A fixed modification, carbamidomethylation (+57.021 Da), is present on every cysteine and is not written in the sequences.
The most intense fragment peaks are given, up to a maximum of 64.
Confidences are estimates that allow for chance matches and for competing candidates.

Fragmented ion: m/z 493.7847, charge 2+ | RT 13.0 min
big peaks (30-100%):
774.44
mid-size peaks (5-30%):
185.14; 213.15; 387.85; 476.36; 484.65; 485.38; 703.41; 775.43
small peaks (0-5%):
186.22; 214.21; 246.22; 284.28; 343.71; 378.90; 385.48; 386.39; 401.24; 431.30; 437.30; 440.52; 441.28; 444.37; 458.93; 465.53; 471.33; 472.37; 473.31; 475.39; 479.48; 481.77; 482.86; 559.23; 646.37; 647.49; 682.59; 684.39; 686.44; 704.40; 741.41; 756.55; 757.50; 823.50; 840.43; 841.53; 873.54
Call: IVAGSQNAVK, 0.99
Calculated monoisotopic mass: 985.5556 Da; Mass error: -0.8 ppm; Cleavages seen: 8 of 9; Order taken from the database: N7-A8
Fragment matches: 185.14 is a2, 213.15 is b2, 246.22 is y2, 284.28 is b3, 387.85 is y8^2, 431.30 is y4, 437.30 is y9^2, 484.65 is parent-H2O^2, 559.23 is y5, 646.37 is y6, 703.41 is y7, 704.40 is y7 isotope, 756.55 is y8-H2O, 774.44 is y8, 775.43 is y8 isotope, 840.43 is b9, 841.53 is b9 isotope

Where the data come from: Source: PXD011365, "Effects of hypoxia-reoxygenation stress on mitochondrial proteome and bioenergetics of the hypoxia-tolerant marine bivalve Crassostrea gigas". The sample was sourced from Magallana gigas. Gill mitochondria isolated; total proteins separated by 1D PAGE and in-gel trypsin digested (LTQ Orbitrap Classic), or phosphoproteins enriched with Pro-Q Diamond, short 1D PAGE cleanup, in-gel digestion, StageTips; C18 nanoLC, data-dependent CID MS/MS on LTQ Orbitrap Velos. Conditions of this sample: material: gill mitochondria; extract: phosphoprotein-enriched mitochondrial proteins. Protease: trypsin. Tandem mass spectra were obtained by CID. Fragment tolerance: 0.5 m/z.